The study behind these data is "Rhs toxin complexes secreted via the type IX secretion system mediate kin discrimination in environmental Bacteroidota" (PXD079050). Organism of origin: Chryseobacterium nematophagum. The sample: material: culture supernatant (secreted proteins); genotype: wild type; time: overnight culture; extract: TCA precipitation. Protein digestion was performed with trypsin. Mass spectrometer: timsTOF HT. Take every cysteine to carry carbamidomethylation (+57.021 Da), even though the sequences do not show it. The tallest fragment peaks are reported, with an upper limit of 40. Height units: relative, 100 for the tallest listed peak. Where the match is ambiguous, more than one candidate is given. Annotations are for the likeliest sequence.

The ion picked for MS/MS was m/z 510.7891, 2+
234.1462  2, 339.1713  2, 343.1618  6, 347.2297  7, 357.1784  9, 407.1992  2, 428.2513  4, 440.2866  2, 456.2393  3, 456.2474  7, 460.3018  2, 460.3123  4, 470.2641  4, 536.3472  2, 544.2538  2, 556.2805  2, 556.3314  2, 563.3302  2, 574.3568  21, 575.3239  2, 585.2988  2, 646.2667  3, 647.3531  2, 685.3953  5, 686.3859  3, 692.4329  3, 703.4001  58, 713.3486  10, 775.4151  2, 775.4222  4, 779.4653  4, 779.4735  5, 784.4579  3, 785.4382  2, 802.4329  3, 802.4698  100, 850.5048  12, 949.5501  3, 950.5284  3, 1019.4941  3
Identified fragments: [(234.1462, "y2 +SK"), (347.2297, "y3 +L"), (460.3123, "y4 +L"), (574.3568, "y5 +N"), (703.4001, "y6 +E"), (802.4698, "y7 +V"), (685.3953, "y6-H2O"), (784.4579, "y7-H2O"), (785.4382, "y7-NH3"), (343.1618, "VEN internal"), (357.1784, "ENL internal"), (428.2513, "NLLS internal"), (456.2474, "VENL internal"), (470.2641, "ENLL internal")]
Match: AFVENLLSK - 0.99
Mods: none
Mass error: -1.5 ppm
Bond coverage: 6 of 8
Order not shown by the fragments: A1-F2, S8-K9